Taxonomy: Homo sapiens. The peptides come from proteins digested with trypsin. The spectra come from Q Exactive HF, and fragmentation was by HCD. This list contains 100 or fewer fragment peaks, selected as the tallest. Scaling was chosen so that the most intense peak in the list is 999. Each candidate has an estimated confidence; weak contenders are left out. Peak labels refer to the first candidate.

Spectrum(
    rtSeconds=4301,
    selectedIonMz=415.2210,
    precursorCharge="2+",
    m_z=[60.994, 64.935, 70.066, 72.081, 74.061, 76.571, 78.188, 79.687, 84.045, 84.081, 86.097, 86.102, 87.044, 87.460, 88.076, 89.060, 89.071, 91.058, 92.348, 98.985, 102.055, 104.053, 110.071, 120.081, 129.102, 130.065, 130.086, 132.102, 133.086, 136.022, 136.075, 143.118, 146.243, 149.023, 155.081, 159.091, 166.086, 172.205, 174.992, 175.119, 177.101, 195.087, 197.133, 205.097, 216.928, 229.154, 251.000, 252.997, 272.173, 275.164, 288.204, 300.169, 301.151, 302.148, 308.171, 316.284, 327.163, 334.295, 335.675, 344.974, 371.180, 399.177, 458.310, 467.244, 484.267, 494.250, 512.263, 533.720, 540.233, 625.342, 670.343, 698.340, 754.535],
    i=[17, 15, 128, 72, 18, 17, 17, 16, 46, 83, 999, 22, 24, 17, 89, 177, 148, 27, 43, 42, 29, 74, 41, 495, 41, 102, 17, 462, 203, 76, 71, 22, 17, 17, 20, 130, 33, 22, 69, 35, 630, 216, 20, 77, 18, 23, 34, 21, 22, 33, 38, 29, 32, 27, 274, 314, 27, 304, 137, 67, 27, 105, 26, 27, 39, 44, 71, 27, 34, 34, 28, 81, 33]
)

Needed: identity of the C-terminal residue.
Leucine or isoleucine (L/I).

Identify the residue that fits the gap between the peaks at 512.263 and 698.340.
Between the peaks lies a gap of 186.077, matching tryptophan (W), for which the residue mass is 186.079.

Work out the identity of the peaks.
y1+ (132.102); y5+ (625.342); b2+ (205.097); b4+ (399.177); b5+ (512.263); b6+ (698.340); y2-H2O+ (300.169); b5-H2O+ (494.250); a2+ (177.101); a4+ (371.180); a5+ (484.267); a6+ (670.343); internal-GH (195.087); internal-GHI (308.171); L/I immonium (86.097); H immonium (110.071); F immonium (120.081); W immonium (159.091)

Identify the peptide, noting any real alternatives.
GFGHIWL 85%